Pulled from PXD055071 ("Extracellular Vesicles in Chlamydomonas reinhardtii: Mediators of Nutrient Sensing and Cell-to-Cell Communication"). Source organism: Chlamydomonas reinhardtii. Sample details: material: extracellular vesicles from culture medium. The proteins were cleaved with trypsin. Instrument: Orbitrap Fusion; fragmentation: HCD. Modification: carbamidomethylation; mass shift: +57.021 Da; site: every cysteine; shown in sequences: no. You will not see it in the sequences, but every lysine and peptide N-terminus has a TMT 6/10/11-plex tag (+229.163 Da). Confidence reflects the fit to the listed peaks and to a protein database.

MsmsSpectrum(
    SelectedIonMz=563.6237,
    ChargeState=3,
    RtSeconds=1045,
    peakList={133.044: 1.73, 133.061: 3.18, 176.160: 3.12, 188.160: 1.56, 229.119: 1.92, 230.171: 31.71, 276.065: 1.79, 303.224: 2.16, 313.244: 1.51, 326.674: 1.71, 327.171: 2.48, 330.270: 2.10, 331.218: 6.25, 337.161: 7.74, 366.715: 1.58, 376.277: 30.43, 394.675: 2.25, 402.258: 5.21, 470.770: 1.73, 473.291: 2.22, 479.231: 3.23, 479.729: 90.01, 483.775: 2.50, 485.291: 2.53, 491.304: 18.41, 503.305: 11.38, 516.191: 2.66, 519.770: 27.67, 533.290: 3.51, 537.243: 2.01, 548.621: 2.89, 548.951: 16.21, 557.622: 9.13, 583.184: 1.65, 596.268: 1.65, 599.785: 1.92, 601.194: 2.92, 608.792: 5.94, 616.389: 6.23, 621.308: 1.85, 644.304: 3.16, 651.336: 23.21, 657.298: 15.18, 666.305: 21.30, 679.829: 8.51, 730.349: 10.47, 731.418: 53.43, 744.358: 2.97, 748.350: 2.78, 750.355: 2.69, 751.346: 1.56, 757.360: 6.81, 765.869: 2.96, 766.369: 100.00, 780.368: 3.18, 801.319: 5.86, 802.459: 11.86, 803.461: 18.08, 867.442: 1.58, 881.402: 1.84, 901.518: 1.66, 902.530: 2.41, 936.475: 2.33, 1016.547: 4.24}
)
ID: TATLDAVDCDK with a sodium ion in place of a proton (+21.982 Da) (unlocalised) (90%)
Observed mass: 1687.849 Da
Labelled peaks:
133.044  imm. C(cam)
229.119  internal LD
230.171  cleaved tag
276.065  internal CD
303.224  a1
331.218  b1
376.277  y1
394.675  y4^2+
402.258  b2
473.291  y2-18
479.729  y6^2+
485.291  b3-18
491.304  y2
503.305  b3
537.243  y7^2+
557.622  p-18^3+
616.389  b4
644.304  y9^2+
651.336  y3
679.829  y10^2+
731.418  b5
802.459  b6
901.518  b7